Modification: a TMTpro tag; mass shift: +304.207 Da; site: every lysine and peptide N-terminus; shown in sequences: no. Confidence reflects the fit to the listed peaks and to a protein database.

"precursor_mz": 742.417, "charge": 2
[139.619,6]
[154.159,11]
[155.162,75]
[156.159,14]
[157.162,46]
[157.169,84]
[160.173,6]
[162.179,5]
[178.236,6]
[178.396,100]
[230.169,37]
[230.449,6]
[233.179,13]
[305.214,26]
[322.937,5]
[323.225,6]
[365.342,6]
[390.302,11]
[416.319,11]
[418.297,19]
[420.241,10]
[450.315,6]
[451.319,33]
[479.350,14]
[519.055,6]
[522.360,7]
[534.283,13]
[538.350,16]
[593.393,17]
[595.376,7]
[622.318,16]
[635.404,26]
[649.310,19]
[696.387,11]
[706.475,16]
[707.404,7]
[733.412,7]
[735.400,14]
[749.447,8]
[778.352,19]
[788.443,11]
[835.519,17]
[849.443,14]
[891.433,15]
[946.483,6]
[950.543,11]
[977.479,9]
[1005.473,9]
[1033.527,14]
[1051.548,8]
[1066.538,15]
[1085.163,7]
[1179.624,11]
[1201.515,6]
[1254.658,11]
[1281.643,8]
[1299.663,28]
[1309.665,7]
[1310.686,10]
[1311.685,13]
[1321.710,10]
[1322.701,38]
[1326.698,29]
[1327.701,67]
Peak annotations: y1+ at 451.319, y2+ at 538.350, y4+ at 788.443, y6+ at 1066.538, b1+ at 418.297, b3+ at 696.387, b5+ at 946.483, a1+ at 390.302, prec-H2O++ at 733.412, tag ion at 305.214
Candidate: IYDSYSK 0.90
Elemental formula: C56[13C]14H108N10[15N]4O20
Calculated monoisotopic mass: 1482.8215 Da
Share of listed intensity explained: 14%
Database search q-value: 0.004
Protein: Asparagine--tRNA ligase, cytoplasmic (DED81, P38707)
Species: Saccharomyces cerevisiae
Residues the ladder does not order: Y2-D3, S4-Y5

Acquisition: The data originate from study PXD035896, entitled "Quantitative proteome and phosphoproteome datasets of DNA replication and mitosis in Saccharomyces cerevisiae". Source organism: Saccharomyces cerevisiae. The study profiles proteome and phosphoproteome changes during S-phase progression and mitotic arrest in budding yeast. Triplicate cultures were synchronized in G1 with alpha factor and released into fresh medium (harvested at 30 and 40 min, early and late S-phase) or into nocodazole (harvested at 90 min, mitotic arrest). Samples were multiplexed with TMT isobaric tags. Sample details: strain: W303; material: cells; genotype: wild type; medium: YEPD (yeast extract, peptone, glucose); method: TMT isobaric labelling. The protein sample was treated with trypsin for digestion. The method of fragmentation was HCD.